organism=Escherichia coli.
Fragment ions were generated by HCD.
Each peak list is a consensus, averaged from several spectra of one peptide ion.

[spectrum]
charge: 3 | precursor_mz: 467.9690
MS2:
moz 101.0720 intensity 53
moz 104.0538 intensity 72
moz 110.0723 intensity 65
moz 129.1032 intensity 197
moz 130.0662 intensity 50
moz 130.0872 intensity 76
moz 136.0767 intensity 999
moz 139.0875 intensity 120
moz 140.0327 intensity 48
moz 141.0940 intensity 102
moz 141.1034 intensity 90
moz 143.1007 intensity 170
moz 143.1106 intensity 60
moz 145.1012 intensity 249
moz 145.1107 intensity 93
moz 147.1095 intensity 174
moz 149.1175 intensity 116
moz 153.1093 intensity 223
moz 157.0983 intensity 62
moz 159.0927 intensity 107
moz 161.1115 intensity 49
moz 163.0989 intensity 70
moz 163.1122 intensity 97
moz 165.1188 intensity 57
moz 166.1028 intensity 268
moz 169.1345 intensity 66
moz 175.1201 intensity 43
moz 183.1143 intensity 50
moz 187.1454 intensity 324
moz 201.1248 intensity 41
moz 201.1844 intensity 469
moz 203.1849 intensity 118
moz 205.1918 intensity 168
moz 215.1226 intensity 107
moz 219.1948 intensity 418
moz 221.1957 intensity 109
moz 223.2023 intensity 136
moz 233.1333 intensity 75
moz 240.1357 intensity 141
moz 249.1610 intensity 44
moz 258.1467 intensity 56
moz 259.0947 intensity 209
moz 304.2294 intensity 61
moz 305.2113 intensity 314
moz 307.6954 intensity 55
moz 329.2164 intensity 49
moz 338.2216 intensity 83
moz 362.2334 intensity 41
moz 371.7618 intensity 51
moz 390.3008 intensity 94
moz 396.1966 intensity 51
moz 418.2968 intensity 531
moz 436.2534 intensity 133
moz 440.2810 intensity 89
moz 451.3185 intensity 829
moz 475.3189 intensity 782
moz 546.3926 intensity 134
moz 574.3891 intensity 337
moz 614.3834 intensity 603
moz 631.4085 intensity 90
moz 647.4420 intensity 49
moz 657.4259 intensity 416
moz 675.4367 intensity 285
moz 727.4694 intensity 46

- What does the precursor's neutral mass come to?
  The value is 1400.885 Da, the product of (m/z − 1.00728) and 3.

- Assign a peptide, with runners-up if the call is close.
    (itraq8)-IGVTIYK(itraq8), confident, 99%

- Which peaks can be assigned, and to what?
  451.3185: y1+; 614.3834: y2+; 307.6954: y2++; 727.4694: y3+; 418.2968: b1+; 475.3189: b2+; 574.3891: b3+; 675.4367: b4+; 657.4259: b4-H2O+; 390.3008: a1+; 546.3926: a3+; 647.4420: a4+; 129.1032: int. GV-CO; 157.0983: int. GV; 183.1143: int. VT-H2O; 201.1248: int. VT; 240.1357: int. GVT-H2O; 258.1467: int. GVT; 136.0767: Imm-Y; 305.2113: tag ion

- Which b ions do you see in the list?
  b1, b2, b3 and b4.